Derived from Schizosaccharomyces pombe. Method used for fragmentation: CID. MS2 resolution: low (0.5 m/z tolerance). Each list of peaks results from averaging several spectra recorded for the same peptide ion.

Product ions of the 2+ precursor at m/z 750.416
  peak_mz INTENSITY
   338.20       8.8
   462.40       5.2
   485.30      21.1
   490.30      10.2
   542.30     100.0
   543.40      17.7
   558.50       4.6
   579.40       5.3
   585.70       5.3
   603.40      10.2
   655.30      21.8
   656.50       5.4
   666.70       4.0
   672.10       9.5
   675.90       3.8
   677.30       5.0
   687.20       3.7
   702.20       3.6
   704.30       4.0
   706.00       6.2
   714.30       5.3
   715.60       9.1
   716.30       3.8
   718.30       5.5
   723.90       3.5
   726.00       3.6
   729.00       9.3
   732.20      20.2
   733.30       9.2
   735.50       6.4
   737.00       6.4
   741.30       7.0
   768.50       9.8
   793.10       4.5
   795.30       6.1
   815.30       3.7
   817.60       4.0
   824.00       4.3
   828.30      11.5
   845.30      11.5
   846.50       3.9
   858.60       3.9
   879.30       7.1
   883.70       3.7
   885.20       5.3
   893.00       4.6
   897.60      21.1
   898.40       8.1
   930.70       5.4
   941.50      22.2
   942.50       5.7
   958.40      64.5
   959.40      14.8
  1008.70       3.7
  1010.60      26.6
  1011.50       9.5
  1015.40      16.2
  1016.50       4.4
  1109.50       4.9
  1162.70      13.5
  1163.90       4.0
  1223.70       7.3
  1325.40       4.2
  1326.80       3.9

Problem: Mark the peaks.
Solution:
- y2, 338.20
- a4, 462.40
- y3, 485.30
- b4, 490.30
- y4, 542.30
- y4+i, 543.40
- b5, 603.40
- y5, 655.30
- y6, 768.50
- a7, 817.60
- y7, 897.60
- y7+i, 898.40
- b8-NH3, 941.50
- b8-NH3+i, 942.50
- b8, 958.40
- b8+i, 959.40
- y8, 1010.60
- y8+i, 1011.50
- b10, 1162.70
- y10, 1223.70

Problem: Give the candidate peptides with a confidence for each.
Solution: LYNVIEILGFYR
Certainty: 99%